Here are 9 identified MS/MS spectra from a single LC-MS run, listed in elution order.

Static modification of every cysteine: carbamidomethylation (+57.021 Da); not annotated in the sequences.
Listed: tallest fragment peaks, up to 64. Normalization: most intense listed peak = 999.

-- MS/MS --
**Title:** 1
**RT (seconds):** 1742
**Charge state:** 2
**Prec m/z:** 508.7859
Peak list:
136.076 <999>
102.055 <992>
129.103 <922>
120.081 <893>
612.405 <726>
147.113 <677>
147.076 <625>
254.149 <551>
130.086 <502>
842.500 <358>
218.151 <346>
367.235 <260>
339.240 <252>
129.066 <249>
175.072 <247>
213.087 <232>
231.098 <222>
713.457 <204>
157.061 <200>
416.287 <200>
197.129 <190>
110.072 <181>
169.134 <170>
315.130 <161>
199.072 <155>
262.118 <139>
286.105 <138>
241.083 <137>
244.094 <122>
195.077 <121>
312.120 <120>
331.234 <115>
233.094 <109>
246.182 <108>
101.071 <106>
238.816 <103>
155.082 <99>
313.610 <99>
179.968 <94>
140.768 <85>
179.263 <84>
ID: SSETPVGIVK
Confidence: secure, 99%
Marked peaks: E immonium = 102.055; y1-H2O = 129.103; y1-NH3 = 130.086; a2 = 147.076; y1 = 147.113; b2-H2O = 157.061; b2 = 175.072; y2 = 246.182; int PVG = 254.149; b3-H2O = 286.105; int PVGI = 367.235; y4 = 416.287; y6 = 612.405; y7 = 713.457; y8 = 842.500

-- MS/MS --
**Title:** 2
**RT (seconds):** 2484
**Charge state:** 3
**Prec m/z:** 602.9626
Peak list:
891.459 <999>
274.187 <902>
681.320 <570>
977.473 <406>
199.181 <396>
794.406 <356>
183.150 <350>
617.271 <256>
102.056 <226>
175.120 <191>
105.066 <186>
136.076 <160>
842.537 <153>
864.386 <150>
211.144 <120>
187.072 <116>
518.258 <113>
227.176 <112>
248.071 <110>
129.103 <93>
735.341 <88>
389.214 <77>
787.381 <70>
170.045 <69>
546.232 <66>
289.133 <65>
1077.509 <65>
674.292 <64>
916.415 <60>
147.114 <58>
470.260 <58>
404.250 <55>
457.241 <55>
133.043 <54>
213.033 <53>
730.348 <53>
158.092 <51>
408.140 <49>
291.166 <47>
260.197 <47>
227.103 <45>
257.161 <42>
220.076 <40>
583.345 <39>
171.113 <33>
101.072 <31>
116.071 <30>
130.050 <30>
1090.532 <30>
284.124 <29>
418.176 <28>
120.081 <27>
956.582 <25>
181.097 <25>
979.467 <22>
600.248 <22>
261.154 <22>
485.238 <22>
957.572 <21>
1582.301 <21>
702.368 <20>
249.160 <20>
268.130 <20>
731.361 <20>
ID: CKEAGALGEPLYEDVR
Confidence: secure, 99%
Marked peaks: E immonium = 102.056; a1 = 133.043; Y immonium = 136.076; y1-NH3 = 158.092; int LG = 171.113; y1 = 175.120; int PL-CO = 183.150; int GE = 187.072; int PL = 211.144; int EP = 227.103; y2-NH3 = 257.161; y2 = 274.187; int GEP = 284.124; b2 = 289.133; y3 = 389.214; int YED = 408.140; b3 = 418.176; y4 = 518.258; b5 = 546.232; b6-NH3 = 600.248; b6 = 617.271; y5 = 681.320; b7 = 730.348; b8 = 787.381; y6 = 794.406; y7 = 891.459; b9 = 916.415

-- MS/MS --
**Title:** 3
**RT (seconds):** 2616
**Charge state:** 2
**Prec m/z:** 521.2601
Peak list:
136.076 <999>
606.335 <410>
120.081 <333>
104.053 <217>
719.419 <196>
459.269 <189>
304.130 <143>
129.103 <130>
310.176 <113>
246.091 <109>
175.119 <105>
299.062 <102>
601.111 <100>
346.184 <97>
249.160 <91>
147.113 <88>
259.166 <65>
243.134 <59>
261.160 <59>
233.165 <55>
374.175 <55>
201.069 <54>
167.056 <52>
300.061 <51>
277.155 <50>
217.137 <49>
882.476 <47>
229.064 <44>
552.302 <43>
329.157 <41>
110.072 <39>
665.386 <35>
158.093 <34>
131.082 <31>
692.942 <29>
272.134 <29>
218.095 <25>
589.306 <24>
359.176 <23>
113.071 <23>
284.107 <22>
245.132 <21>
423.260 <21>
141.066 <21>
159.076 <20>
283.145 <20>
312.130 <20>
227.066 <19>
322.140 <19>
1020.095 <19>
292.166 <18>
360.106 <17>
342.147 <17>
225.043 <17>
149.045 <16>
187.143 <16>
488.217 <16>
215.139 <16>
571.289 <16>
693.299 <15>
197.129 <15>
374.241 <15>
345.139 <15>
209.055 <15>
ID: MNMIEIYK
Confidence: secure, 99%
Marked peaks: M immonium = 104.053; y1-H2O = 129.103; Y immonium = 136.076; y1 = 147.113; a2 = 218.095; b2-NH3 = 229.064; b2 = 246.091; y2-H2O = 292.166; y2 = 310.176; int NMI = 359.176; b3-NH3 = 360.106; int MIE = 374.175; y3 = 423.260; int NMIE = 488.217; y4 = 552.302; y5 = 665.386
Probable second peptide in the scan: GTYLFIGNR [z=2] - b2 = 159.076; y1 = 175.119; b3 = 322.140; y3 = 346.184; y4 = 459.269; y5 = 606.335; y6 = 719.419

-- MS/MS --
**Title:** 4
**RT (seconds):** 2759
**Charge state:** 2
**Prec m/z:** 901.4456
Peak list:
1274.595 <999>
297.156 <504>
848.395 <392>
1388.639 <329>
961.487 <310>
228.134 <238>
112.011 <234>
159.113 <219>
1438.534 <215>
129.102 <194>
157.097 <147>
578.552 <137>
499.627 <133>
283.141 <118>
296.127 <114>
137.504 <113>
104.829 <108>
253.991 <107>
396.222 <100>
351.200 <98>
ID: GGISVNPSELSENELEK
Confidence: probable, 90%
Marked peaks: y1-H2O = 129.102; b3 = 228.134; b4-H2O = 297.156; b5-H2O = 396.222; y7 = 848.395; y8 = 961.487; y11 = 1274.595; y12 = 1388.639

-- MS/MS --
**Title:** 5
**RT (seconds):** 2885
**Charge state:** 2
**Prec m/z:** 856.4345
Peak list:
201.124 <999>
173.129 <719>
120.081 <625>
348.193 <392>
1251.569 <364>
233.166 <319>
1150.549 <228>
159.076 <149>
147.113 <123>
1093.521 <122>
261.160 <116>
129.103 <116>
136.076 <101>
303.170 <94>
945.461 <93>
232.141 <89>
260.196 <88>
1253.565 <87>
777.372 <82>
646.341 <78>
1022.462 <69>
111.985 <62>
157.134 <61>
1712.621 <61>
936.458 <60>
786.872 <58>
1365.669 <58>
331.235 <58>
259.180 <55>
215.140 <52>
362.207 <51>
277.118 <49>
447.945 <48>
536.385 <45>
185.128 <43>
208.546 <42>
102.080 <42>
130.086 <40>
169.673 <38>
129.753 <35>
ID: TVFITGASGTMGEEALK
Confidence: secure, 99%
Marked peaks: F immonium = 120.081; y1-H2O = 129.103; y1-NH3 = 130.086; y1 = 147.113; int AL-CO = 157.134; int TG = 159.076; a2 = 173.129; int AL = 185.128; b2 = 201.124; int IT = 215.140; int FI-CO = 233.166; y2 = 260.196; int FI = 261.160; y3 = 331.235; b3 = 348.193; int FIT = 362.207; y6 = 646.341; y7 = 777.372; y11 = 1093.521; y12 = 1150.549

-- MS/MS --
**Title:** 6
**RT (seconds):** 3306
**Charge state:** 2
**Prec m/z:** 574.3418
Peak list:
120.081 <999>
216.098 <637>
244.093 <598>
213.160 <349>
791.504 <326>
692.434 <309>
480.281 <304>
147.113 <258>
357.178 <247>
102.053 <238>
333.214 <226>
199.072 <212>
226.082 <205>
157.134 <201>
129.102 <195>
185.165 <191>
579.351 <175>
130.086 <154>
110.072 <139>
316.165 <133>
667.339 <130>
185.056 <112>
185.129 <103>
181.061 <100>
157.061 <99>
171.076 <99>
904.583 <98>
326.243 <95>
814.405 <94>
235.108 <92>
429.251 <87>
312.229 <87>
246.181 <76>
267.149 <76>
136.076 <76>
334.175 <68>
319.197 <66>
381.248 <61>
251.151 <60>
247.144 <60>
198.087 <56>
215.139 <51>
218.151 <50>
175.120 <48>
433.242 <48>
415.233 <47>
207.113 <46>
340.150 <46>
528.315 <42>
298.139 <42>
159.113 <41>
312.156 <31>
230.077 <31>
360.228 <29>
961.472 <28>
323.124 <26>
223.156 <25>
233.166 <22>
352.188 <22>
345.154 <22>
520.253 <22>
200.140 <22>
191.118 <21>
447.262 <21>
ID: NEIVLVFSVK
Confidence: secure, 99%
Marked peaks: F immonium = 120.081; y1-H2O = 129.102; y1-NH3 = 130.086; y1 = 147.113; int IV-CO = 185.165; int FS-CO = 207.113; int IV = 213.160; a2 = 216.098; b2-H2O = 226.082; int FS = 235.108; b2 = 244.093; y2 = 246.181; int VF = 247.144; int VLV = 312.229; int VFS-H2O = 316.165; int IVL = 326.243; y3 = 333.214; int VFS = 334.175; b3-NH3 = 340.150; b3 = 357.178; int LVF = 360.228; int LVFS = 447.262; y4 = 480.281; y5 = 579.351; y6 = 692.434; y7 = 791.504; y8 = 904.583
Probable second peptide in the scan: LAFFSFNTAK [z=2] - b2 = 185.129; y2 = 218.151; y3 = 319.197; y4 = 433.242; y6 = 667.339; y7 = 814.405

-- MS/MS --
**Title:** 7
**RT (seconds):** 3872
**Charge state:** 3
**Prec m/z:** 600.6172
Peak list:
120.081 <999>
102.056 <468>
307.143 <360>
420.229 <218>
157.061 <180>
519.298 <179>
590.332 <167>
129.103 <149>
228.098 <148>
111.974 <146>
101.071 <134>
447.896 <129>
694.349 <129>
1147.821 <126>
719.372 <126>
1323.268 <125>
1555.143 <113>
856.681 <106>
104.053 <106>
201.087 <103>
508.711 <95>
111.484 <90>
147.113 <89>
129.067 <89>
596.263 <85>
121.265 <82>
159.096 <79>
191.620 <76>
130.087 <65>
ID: SSAFGTMEQAAEAVLCK
Confidence: probable, 90%
Marked peaks: Q immonium = 101.071; E immonium = 102.056; M immonium = 104.053; F immonium = 120.081; y1-H2O = 129.103; y1-NH3 = 130.087; y1 = 147.113; b2-H2O = 157.061; int AE = 201.087; b3-H2O = 228.098; y2 = 307.143; y3 = 420.229; y4 = 519.298; y5 = 590.332; y6 = 719.372

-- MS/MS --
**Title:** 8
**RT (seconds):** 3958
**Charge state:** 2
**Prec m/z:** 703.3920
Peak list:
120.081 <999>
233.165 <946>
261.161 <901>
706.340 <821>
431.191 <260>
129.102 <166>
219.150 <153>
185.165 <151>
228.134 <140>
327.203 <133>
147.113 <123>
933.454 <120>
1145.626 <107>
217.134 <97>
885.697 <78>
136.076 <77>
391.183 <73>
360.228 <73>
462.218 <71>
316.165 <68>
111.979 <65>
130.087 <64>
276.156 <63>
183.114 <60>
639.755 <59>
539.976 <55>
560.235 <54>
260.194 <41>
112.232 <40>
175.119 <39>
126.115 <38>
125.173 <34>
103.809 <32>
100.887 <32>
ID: IFVINLPFADEK
Confidence: secure, 99%
Marked peaks: F immonium = 120.081; y1-H2O = 129.102; y1-NH3 = 130.087; y1 = 147.113; int IN = 228.134; a2 = 233.165; b2 = 261.161; y2 = 276.156; int PFA = 316.165; int VIN = 327.203; b3 = 360.228; y3 = 391.183; int PFAD = 431.191; y4 = 462.218; int PFADE = 560.235; y6 = 706.340; y10 = 1145.626

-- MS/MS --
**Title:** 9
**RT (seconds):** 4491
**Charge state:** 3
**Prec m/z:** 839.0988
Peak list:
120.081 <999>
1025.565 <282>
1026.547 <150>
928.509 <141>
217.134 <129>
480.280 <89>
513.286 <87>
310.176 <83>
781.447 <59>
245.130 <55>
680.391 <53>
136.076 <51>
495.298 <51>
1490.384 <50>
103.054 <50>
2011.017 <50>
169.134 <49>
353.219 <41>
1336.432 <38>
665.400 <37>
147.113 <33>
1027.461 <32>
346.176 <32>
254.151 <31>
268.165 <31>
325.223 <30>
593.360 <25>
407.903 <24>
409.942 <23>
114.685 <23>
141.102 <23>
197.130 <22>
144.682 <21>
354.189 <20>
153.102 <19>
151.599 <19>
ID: VAPVGVAAETEGDFFPFTSIGLYK
Confidence: probable, 90%
Marked peaks: F immonium = 120.081; Y immonium = 136.076; y1 = 147.113; b2-H2O = 153.102; int PV-CO = 169.134; int PV = 197.130; int FP-CO = 217.134; int FP = 245.130; int PVG = 254.151; b3 = 268.165; y2 = 310.176; int PFT = 346.176; int PVGV = 353.219; y4 = 480.280; y9++ = 513.286; y5 = 593.360; b8 = 665.400; y6 = 680.391; y7 = 781.447; y8 = 928.509; y9 = 1025.565

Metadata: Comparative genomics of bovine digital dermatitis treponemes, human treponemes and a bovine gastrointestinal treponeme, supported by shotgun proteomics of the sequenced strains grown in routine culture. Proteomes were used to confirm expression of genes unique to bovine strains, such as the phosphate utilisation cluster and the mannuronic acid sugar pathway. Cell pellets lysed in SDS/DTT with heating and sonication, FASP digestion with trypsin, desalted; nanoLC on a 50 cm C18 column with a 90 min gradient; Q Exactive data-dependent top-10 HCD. Recorded for this sample: organism: Treponema pedis; material: cell pellet. Cleavage enzyme: trypsin. What were the spectra measured on? Q Exactive.